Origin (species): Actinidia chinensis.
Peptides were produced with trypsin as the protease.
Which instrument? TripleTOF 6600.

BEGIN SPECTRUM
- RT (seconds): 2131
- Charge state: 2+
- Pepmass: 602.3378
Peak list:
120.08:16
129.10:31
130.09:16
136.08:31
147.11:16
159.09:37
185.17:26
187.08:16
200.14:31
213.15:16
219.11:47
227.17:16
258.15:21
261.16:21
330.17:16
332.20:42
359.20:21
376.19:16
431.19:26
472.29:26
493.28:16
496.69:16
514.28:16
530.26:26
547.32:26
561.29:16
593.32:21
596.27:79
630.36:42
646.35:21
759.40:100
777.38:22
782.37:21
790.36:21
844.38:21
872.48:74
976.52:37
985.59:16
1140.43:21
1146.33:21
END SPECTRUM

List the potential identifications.
FALLESAISPR (very strong, 99%)

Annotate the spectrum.
120.08: immonium F; 219.11: b(2); 330.17: internal LES; 332.20: b(3); 359.20: y(3); 472.29: y(4); 493.28: y(9)(2+); 630.36: y(6); 759.40: y(7); 872.48: y(8); 985.59: y(9)

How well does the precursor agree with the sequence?
theoretical_mz=602.3402; error=-4.0 ppm.